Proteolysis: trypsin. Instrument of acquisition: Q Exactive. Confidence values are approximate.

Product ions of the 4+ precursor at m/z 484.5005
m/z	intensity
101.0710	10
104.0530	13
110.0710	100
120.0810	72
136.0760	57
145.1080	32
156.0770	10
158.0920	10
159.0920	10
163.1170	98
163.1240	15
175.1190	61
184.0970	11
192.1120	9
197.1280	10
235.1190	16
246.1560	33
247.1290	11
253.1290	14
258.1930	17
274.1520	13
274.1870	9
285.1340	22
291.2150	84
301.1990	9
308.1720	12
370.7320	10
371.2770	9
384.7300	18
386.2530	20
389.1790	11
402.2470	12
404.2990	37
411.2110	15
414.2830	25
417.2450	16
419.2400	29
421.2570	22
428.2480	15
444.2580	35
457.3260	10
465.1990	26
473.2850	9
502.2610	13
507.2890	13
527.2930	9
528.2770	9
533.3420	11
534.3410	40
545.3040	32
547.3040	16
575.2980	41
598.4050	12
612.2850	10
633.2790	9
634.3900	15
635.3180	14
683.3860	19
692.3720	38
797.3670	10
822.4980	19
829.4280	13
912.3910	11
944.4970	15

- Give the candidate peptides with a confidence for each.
  - [iTRAQ4plex]-LVGAIVYYDGQHNDAR (0.99)

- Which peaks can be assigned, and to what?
  immonium H: 110.0710
y1: 175.1190
immonium Y: 136.0760
y2: 246.1560
tag ion: 145.1080
b3: 414.2830
b1: 258.1930
b5: 598.4050
y8: 912.3910
y1-17: 158.0920
immonium Q: 101.0710
y7: 797.3670
y5: 612.2850